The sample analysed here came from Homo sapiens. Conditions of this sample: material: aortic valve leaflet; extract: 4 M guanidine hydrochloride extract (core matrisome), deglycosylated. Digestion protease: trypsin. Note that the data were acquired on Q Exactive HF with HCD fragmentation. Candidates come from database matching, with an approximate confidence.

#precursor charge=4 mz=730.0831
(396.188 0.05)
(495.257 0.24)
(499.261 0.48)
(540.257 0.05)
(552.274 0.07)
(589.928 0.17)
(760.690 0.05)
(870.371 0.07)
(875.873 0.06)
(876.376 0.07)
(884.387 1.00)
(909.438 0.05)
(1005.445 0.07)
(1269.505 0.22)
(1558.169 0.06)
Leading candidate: GPP(+15.99)GAVGSP(+15.99)GVNGAP(+15.99)GEAGRDGNP(+15.99)GNDGPP(+15.99)GR
Confidence: speculative, 35%
Competing matches: something else - fair, 65%
Measured neutral mass: 2916.303 Da
Labelled peaks:
ion	m/z
b5	396.188
b6	495.257
y5	499.261
b7	552.274
y18 3+	589.928
y18-NH3 2+	875.873
y18-NH3 2+ isotope	876.376
y18 2+	884.387
y21 2+	1005.445